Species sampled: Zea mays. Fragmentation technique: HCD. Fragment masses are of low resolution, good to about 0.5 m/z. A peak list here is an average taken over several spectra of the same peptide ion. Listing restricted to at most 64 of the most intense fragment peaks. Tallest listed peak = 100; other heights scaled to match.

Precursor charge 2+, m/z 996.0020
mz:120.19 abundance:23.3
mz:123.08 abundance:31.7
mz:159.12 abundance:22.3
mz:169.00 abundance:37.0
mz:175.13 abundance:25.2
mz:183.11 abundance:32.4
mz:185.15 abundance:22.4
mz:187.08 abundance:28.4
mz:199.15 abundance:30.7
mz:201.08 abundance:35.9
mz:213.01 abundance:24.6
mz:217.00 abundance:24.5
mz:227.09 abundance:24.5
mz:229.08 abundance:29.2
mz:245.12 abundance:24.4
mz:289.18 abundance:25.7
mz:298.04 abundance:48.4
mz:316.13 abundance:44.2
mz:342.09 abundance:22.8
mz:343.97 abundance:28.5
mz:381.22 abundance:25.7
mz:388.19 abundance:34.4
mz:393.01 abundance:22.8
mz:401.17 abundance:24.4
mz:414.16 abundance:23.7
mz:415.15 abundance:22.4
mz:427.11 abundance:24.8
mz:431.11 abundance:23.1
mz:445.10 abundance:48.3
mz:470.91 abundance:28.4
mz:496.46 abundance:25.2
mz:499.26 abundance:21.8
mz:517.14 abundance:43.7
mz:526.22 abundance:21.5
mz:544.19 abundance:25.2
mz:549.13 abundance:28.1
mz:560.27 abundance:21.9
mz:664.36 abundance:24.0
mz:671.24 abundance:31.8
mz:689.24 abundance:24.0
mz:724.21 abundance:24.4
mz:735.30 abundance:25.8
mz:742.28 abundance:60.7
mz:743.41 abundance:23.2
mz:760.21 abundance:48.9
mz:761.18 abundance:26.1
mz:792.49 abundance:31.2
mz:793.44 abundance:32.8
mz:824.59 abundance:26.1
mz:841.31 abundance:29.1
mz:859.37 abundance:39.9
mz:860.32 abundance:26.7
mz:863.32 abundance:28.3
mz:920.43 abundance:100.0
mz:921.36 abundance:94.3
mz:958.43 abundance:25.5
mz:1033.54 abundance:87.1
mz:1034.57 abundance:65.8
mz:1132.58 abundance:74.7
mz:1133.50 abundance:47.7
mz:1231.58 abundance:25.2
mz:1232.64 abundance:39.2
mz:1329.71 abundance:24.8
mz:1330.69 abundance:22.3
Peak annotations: {"920.43": "y10", "1033.54": "y11", "1132.58": "y12", "1034.57": "y11 isotope", "742.28": "b7-H2O", "760.21": "b7", "298.04": "b3-H2O", "445.10": "b4", "1133.50": "y12 isotope", "316.13": "b3", "517.14": "y5 or y11++", "859.37": "b8", "201.08": "y2-NH3", "388.19": "y4", "671.24": "b6-H2O", "792.49": "y8", "841.31": "b8-H2O", "863.32": "y9", "860.32": "b8 isotope", "761.18": "b7 isotope", "735.30": "y7", "289.18": "y3", "958.43": "b9", "1231.58": "y13", "427.11": "b4-H2O", "217.00": "b2", "664.36": "y6", "689.24": "b6", "743.41": "b7-H2O isotope", "560.27": "b5", "499.26": "y5-H2O"}
Best match: N(+0.98)TVEDEAVVLGAGAFEVAAK 99%
Modifications: deamidation on N1
Chemical formula: C87H139N21O32
Theoretical neutral mass: 1989.9895 Da
Intensity explained: 56%
Residues whose order the peaks leave open: N1-T2, F15-E16, A18-K20